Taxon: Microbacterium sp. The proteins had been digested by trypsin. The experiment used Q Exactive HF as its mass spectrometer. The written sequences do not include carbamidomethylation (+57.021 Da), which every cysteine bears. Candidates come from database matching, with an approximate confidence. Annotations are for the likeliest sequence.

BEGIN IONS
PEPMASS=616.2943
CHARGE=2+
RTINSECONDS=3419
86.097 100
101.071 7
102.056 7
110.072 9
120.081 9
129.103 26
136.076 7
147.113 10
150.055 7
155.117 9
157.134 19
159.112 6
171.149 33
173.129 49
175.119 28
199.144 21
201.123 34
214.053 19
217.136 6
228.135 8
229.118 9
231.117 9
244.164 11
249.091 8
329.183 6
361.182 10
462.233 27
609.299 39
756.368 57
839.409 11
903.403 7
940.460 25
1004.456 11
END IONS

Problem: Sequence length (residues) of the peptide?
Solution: A total of 11 residues.

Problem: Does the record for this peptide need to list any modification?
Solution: Yes, the peptide has oxidation on M5.

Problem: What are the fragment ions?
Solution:
m/z 175.119: y1
m/z 361.182: y3
m/z 462.233: y4
m/z 609.299: y5
m/z 756.368: y6
m/z 903.403: y7
m/z 1004.456: y8
m/z 228.135: b3
m/z 329.183: b4
m/z 839.409: y7-CH4SO
m/z 940.460: y8-CH4SO
m/z 101.071: a2
m/z 102.056: immonium E
m/z 120.081: immonium F

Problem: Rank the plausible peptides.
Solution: AGVTM[+15.9949]FFTGER, probability 99%

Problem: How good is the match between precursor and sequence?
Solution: Against the calculated m/z of 616.2924, the error is +3.0 ppm.

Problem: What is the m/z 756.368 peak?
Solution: That peak, m/z 756.368, is y6: the last 6 residues (FFTGER), charge 1+.

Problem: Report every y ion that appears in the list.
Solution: y1, y3, y4, y5, y6, y7 and y8.